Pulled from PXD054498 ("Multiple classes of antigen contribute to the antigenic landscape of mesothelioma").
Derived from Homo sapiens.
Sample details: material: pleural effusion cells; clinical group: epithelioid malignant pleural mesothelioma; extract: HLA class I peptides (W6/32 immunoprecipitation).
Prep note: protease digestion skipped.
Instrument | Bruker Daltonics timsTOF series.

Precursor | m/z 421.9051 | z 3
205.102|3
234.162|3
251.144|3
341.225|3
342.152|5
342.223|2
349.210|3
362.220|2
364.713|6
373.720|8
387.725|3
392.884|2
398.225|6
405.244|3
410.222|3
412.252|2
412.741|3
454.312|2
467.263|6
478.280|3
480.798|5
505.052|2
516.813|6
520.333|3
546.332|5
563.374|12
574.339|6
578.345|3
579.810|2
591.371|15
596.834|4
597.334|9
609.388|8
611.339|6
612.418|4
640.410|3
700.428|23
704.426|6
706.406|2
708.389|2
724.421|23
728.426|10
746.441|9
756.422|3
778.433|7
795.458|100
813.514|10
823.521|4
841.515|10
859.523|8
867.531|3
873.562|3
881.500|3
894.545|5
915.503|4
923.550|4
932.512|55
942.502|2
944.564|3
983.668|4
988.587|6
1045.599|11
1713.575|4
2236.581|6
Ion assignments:
y1+ +W: 205.102
y2+ +H: 342.152
y4+ +RL: 611.339
y5+ +L: 724.421
y6+ +A: 795.458
y6++: 398.225
y7+ +H: 932.512
y8+ +L: 1045.599
y8+++: 349.210
y9++ +F: 596.834
b7++: 405.244
y6-NH3+: 778.433
y7-NH3+: 915.503
internal LH: 251.144
internal ALR: 341.225
internal ALRL: 454.312
internal HALR: 478.280
internal LRLH: 520.333
ID: AFLHALRLHW, probability 75% / AFLHAIRLHW, probability 25%
Leucine and isoleucine cannot be told apart here.
Neutral mass: 1262.693 Da